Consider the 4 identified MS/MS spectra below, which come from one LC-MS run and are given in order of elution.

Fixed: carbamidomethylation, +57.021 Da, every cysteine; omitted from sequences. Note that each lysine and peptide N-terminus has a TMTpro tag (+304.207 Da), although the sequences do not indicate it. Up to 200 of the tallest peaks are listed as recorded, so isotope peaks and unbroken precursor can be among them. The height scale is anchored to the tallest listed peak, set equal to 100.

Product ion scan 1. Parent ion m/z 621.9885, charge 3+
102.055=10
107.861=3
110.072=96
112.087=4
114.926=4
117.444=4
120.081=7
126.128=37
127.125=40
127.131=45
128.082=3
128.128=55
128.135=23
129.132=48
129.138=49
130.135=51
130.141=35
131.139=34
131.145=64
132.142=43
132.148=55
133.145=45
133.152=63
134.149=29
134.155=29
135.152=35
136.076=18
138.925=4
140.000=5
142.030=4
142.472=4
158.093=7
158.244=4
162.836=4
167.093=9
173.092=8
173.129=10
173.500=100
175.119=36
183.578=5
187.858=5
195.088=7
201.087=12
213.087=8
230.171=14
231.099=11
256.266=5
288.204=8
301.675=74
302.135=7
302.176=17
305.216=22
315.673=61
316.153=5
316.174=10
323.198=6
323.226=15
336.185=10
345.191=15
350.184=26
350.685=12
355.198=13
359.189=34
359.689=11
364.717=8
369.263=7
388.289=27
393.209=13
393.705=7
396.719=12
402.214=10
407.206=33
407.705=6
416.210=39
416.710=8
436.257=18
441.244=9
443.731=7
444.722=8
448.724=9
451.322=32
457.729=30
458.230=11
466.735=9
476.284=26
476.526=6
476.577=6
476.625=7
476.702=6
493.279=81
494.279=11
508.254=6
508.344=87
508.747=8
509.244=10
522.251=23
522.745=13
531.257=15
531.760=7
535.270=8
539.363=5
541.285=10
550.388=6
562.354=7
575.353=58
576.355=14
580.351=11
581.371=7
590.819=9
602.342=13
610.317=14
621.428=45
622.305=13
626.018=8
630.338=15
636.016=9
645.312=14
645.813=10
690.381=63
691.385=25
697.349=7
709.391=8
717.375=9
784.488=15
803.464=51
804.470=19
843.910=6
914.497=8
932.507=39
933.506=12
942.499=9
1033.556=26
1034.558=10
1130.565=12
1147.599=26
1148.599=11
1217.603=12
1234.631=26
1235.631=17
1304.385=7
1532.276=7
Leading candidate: MGHSNTEIDVTSLR, probability 0.99
Molecular formula: C71[13C]7H131N21[15N]2O27S
Monoisotopic mass: 1862.9481 Da
Measured neutral mass: 1862.944 Da
Termini: one end was not made by the enzyme
Annotation: E immonium at 102.055 | H immonium at 110.072 | R-NH3 immonium at 112.087 | tag reporter at 126.128 | tag reporter at 127.125 | tag reporter at 127.131 | tag reporter at 128.128 | tag reporter at 128.135 | tag reporter at 129.132 | tag reporter at 129.138 | tag reporter at 130.135 | tag reporter at 130.141 | tag reporter at 131.139 | tag reporter at 131.145 | tag reporter at 132.142 | tag reporter at 132.148 | tag reporter at 133.145 | tag reporter at 133.152 | tag reporter at 134.149 | tag reporter at 134.155 | tag reporter at 135.152 | y1-NH3 at 158.093 | GH-CO internal at 167.093 | y1 at 175.119 | GH internal at 195.088 | TE-H2O internal at 213.087 | TE internal at 231.099 | y2 at 288.204 | intact tag at 305.216 | b3++ at 315.673 | DVT internal at 316.153 | b3++ 13C at 316.174 | b4-H2O++ at 350.184 | b4-H2O++ 13C at 350.685 | b4++ at 359.189 | b4++ 13C at 359.689 | b5-H2O++ at 407.206 | b5-H2O++ 13C at 407.705 | b5++ at 416.210 | b5++ 13C at 416.710 | b1 at 436.257 | b6-H2O++ at 457.729 | b6-H2O++ 13C at 458.230 | b6++ at 466.735 | y4 at 476.284 | b2 at 493.279 | b2 13C at 494.279 | b7-H2O++ at 522.251 | b7-NH3++ at 522.745 | b7++ at 531.257 | b7++ 13C at 531.760 | y5 at 575.353 | y5 13C at 576.355 | a3 at 602.342 | b3 at 630.338 | b9++ at 645.312 | b9++ 13C at 645.813 | y6 at 690.381 | y6 13C at 691.385 | b4 at 717.375 | y7 at 803.464 | y7 13C at 804.470 | y8-H2O at 914.497 | y8 at 932.507 | y8 13C at 933.506 | y9 at 1033.556 | y9 13C at 1034.558 | y10-NH3 at 1130.565 | y10 at 1147.599 | y10 13C at 1148.599 | y11-NH3 at 1217.603 | y11 at 1234.631 | y11 13C at 1235.631

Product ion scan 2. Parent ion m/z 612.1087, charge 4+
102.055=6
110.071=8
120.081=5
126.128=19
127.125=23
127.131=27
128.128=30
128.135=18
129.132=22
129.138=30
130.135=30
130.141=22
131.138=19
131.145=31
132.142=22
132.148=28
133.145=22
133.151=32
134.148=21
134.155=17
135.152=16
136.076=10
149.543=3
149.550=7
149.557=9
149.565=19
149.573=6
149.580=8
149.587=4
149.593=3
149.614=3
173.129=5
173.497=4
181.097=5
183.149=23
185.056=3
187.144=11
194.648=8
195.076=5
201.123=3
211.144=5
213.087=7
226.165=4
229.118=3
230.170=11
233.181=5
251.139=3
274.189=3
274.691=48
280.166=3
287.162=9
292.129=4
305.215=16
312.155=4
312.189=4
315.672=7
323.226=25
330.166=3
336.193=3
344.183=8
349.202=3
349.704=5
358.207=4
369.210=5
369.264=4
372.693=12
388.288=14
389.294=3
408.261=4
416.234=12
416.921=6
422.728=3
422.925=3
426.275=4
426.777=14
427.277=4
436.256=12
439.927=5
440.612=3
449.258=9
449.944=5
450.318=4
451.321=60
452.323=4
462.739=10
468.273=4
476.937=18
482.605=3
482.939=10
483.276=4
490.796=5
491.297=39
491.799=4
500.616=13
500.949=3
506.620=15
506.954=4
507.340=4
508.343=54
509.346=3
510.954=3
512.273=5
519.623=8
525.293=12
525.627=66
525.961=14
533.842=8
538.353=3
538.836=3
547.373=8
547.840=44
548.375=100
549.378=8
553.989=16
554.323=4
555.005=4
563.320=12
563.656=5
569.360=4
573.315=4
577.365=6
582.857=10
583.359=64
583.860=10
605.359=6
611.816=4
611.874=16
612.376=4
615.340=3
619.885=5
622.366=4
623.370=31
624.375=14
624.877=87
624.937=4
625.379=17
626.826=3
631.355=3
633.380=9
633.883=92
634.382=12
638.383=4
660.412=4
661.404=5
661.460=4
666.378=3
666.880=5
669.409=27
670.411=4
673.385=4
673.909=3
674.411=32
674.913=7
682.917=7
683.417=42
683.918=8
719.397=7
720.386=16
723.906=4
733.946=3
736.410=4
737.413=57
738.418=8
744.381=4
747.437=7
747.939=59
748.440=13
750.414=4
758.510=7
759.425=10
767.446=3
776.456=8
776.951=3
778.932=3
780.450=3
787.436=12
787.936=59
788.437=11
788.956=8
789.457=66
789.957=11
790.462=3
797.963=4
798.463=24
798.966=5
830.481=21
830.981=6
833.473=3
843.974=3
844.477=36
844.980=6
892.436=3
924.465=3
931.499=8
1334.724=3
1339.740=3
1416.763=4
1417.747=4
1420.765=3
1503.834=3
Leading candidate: KDEIATVETINN[+0.9840]GK, probability 0.90
Molecular formula: C88[13C]21H184N20[15N]6O35
Monoisotopic mass: 2444.3944 Da
Measured neutral mass: 2444.406 Da
Annotation: E immonium at 102.055 | tag reporter at 126.128 | tag reporter at 127.125 | tag reporter at 127.131 | tag reporter at 128.128 | tag reporter at 128.135 | tag reporter at 129.132 | tag reporter at 129.138 | tag reporter at 130.135 | tag reporter at 130.141 | tag reporter at 131.138 | tag reporter at 131.145 | tag reporter at 132.142 | tag reporter at 132.148 | tag reporter at 133.145 | tag reporter at 133.151 | tag reporter at 134.148 | tag reporter at 134.155 | tag reporter at 135.152 | TV-CO internal at 173.129 | TV internal at 201.123 | y1++ at 226.165 | VE internal at 229.118 | intact tag at 305.215 | TVE-H2O internal at 312.155 | y3++ at 312.189 | TVE internal at 330.166 | ETI internal at 344.183 | y4++ at 369.210 | b1++ at 369.264 | b2++ at 426.777 | b2++ 13C at 427.277 | y1 at 451.321 | y1 13C at 452.323 | b3++ at 491.297 | b3++ 13C at 491.799 | y2 at 508.343 | y2 13C at 509.346 | b4-H2O++ at 538.836 | b4++ at 547.840 | b5++ at 583.359 | b5++ 13C at 583.860 | y3-H2O at 605.359 | y3 at 623.370 | y3 13C at 624.375 | b6-H2O++ at 624.877 | b6-H2O++ 13C at 625.379 | b6++ at 633.883 | b6++ 13C at 634.382 | b7-H2O++ at 674.411 | b7-H2O++ 13C at 674.913 | b7++ at 683.417 | b7++ 13C at 683.918 | y4-H2O at 719.397 | y4-NH3 at 720.386 | y11-H2O++ at 723.906 | y4 at 737.413 | y4 13C at 738.418 | b8++ at 747.939 | b8++ 13C at 748.440 | b9-H2O++ at 789.457 | b9-H2O++ 13C at 789.957 | b9-H2O++ 13C2 at 790.462 | b9++ at 798.463 | b9++ 13C at 798.966 | y5-NH3 at 833.473 | y10-NH3 at 1334.724

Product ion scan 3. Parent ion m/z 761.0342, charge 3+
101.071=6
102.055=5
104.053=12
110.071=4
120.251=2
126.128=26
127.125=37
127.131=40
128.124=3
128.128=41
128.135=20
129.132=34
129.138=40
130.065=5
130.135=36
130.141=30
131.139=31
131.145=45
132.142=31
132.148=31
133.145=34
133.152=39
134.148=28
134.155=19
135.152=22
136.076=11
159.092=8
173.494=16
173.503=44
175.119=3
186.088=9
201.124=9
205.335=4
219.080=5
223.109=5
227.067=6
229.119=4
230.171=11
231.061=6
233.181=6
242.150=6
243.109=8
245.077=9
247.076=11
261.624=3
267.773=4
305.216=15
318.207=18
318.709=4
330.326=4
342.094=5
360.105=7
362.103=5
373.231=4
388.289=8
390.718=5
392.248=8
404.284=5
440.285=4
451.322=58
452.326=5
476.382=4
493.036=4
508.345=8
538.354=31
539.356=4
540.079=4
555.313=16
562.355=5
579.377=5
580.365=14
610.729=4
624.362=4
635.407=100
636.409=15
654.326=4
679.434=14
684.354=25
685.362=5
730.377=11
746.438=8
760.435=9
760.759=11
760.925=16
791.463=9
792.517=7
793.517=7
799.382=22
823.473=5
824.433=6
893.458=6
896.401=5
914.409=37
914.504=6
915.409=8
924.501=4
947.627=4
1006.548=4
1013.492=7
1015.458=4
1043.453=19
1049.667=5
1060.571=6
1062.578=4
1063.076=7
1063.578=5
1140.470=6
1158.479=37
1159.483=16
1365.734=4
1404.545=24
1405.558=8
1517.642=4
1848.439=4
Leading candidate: SYEDDEDMDLQPSK isolated at M+1, probability 0.99
Molecular formula: C84[13C]14H152N18[15N]4O37S
Monoisotopic mass: 2279.0761 Da
Measured neutral mass: 2280.081 Da (M+1 peak)
Annotation: Q immonium at 101.071 | E immonium at 102.055 | M immonium at 104.053 | tag reporter at 126.128 | tag reporter at 127.125 | tag reporter at 127.131 | tag reporter at 128.124 | tag reporter at 128.128 | tag reporter at 128.135 | tag reporter at 129.132 | tag reporter at 129.138 | tag reporter at 130.135 | tag reporter at 130.141 | tag reporter at 131.139 | tag reporter at 131.145 | tag reporter at 132.142 | tag reporter at 132.148 | tag reporter at 133.145 | tag reporter at 133.152 | tag reporter at 134.148 | tag reporter at 134.155 | tag reporter at 135.152 | Y immonium at 136.076 | DL-CO internal at 201.124 | DM-CO internal at 219.080 | ED-H2O internal at 227.067 | DL internal at 229.119 | DD internal at 231.061 | LQ internal at 242.150 | ED internal at 245.077 | DM internal at 247.076 | intact tag at 305.216 | y3++ at 318.207 | y3++ 13C at 318.709 | EDD-H2O internal at 342.094 | EDD internal at 360.105 | DMD internal at 362.103 | y4-H2O++ at 373.231 | b1 at 392.248 | y1 at 451.322 | y1 13C at 452.326 | y2 at 538.354 | y2 13C at 539.356 | b2 at 555.313 | y3 at 635.407 | y3 13C at 636.409 | b3 at 684.354 | b3 13C at 685.362 | y4-NH3 at 746.438 | b4 at 799.382 | b5-H2O at 896.401 | b5 at 914.409 | b5 13C at 915.409 | a6 at 1015.458 | b6 at 1043.453 | b7-H2O at 1140.470 | b7 at 1158.479 | b7 13C at 1159.483 | b9 at 1404.545 | b9 13C at 1405.558 | b10 at 1517.642

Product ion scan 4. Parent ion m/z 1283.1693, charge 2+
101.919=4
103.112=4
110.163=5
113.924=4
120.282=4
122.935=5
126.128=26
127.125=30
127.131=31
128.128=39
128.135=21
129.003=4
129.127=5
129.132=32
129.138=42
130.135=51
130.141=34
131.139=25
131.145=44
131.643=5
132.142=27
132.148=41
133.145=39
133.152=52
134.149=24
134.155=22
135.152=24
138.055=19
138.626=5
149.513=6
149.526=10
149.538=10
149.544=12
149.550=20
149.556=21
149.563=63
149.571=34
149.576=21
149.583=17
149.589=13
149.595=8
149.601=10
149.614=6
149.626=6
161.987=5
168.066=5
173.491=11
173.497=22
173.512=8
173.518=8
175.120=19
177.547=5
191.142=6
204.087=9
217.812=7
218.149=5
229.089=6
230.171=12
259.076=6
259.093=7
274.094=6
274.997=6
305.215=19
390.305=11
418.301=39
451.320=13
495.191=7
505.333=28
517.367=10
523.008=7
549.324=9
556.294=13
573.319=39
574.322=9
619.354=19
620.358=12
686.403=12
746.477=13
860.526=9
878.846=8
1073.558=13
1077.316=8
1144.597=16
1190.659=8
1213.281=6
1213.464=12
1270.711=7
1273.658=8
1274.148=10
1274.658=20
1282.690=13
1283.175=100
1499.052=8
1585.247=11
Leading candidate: LSLQNCGLTEAGCGILPGMLR isolated at M+1, probability 0.99
Molecular formula: C102[13C]7H187N29[15N]2O33S3
Monoisotopic mass: 2563.3245 Da
Measured neutral mass: 2564.324 Da (M+1 peak)
Annotation: tag reporter at 126.128 | tag reporter at 127.125 | tag reporter at 127.131 | tag reporter at 128.128 | tag reporter at 128.135 | tag reporter at 129.127 | tag reporter at 129.132 | tag reporter at 129.138 | tag reporter at 130.135 | tag reporter at 130.141 | tag reporter at 131.139 | tag reporter at 131.145 | tag reporter at 132.142 | tag reporter at 132.148 | tag reporter at 133.145 | tag reporter at 133.152 | tag reporter at 134.149 | tag reporter at 134.155 | tag reporter at 135.152 | y1 at 175.120 | intact tag at 305.215 | a1 at 390.305 | b1 at 418.301 | b2 at 505.333 | y5-NH3 at 556.294 | y5 at 573.319 | y5 13C at 574.322 | y6 at 686.403 | b4 at 746.477 | b5 at 860.526 | y10 at 1073.558 | y11 at 1144.597 | b8 at 1190.659 | y12 at 1273.658 | b9-NH3 at 1274.658

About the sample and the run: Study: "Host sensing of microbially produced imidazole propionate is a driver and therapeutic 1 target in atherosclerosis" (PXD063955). The sample was sourced from Mus musculus. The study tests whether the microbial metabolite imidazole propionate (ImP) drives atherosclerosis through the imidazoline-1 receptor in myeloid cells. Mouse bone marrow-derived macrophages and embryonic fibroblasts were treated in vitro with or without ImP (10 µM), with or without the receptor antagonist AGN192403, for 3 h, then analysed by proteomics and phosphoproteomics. Peptides were produced with trypsin as the protease. Peptides were fragmented with HCD and the spectra were recorded on Orbitrap Fusion.